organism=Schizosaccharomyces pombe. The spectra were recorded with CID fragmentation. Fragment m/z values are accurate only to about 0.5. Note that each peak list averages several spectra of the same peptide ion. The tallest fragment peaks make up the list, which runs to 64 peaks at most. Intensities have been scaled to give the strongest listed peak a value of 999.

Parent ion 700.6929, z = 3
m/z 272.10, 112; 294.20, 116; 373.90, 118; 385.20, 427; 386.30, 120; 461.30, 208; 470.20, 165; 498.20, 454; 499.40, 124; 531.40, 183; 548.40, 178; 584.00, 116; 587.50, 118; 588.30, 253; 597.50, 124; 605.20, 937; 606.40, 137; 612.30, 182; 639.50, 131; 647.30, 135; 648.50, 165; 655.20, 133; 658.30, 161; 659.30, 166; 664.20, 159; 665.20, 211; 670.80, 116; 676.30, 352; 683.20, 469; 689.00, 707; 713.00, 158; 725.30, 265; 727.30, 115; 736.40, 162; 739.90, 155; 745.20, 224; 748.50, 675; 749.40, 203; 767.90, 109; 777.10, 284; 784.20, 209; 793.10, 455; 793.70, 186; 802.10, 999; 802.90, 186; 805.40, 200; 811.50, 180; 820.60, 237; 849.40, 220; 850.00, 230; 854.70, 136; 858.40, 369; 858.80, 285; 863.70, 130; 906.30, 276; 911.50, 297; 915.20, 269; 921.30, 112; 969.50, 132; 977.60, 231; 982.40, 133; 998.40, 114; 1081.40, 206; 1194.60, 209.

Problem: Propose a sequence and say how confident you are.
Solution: Q[Gln->pyro-Glu]C[Carbamidomethyl]LLNLQEVLTEAGSSLNK
Estimated confidence: confident, 99%

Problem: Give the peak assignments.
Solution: {"y15²⁺": 802.10, "y6": 605.20, "b13²⁺": 748.50, "y15-H2O²⁺": 793.10, "b4": 498.20, "b3": 385.20, "y16²⁺": 858.40, "y7": 676.30, "b17-H2O²⁺": 911.50, "b14²⁺": 777.10, "y9": 906.30, "y17²⁺": 915.20, "b6": 725.30, "b15²⁺": 820.60, "b18²⁺": 977.60, "b10": 1194.60, "y4": 461.30, "b9": 1081.40, "y8": 805.40, "b5": 612.30, "b15-H2O²⁺": 811.50, "y7-NH3": 659.30, "b11²⁺": 648.50, "a4": 470.20, "y7-H2O": 658.30, "b12²⁺": 713.00, "b8": 982.40, "b4 M+1": 499.40, "b3 M+1": 386.30, "b2": 272.10, "b14-H2O²⁺": 767.90}

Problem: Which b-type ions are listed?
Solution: b2, b3, b4, b5, b6, b8, b9, b10, b11, b12, b13, b14, b15 and b18.

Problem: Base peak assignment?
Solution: The peak at m/z 802.10 is the ion y15²⁺, which here means the last 15 residues (NLQEVLTEAGSSLNK), charge 2+.